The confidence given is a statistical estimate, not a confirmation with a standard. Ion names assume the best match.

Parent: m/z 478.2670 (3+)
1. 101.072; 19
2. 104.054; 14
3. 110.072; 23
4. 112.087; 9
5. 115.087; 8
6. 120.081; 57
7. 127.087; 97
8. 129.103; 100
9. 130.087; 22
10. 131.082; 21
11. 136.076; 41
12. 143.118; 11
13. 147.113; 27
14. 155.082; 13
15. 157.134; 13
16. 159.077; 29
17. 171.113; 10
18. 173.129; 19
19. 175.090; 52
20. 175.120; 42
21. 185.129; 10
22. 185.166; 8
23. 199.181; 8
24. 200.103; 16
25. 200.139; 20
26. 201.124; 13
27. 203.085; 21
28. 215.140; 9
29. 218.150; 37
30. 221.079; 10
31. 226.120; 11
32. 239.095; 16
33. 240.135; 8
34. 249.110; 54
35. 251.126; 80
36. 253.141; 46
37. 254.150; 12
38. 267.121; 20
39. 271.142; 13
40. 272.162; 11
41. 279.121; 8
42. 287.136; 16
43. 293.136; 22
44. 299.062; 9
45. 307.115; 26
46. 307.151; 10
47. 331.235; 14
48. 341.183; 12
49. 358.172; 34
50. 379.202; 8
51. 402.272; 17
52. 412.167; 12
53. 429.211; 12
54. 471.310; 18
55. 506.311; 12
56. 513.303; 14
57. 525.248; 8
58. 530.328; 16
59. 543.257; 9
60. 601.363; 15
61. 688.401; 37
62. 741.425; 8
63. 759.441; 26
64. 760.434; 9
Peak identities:
147.113,y1+ +K
218.150,y2+ +A
331.235,y3+ +I
402.272,y4+ +A
530.328,y5+ +Q
601.363,y6+ +A
688.401,y7+ +S
759.441,y8+ +A
203.085,b2+ +AM
129.103,y1-H2O+
130.087,y1-NH3+
200.139,y2-H2O+
201.124,y2-NH3+
513.303,y5-NH3+
741.425,y8-H2O+
543.257,b6-H2O+
175.090,a2+
254.150,int TGL-H2O
271.142,int AQA
272.162,int TGL
287.136,int SAQ
358.172,int ASAQ
101.072,immonium Q
104.054,immonium M
Assignment: AMTGLSLASAQAIAK (confident)
Precursor mass error: +2.5 ppm | Share of listed intensity explained: 40% | Backbone bonds with an ion: 9 of 14 | Order not fixed by the main ion series: A1-M2, T3-L7

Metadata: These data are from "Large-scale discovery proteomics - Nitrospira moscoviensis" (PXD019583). The material is from Nitrospira moscoviensis. Experimental condition: strain: M-1; genome: NZ_CP011801.1; material: cells; medium: NOB mineral salts medium with nitrite; setting: membrane bioreactor, steady state; extract: membrane protein fraction (DDM solubilised). Digestion was done with trypsin. Measured on Q Exactive.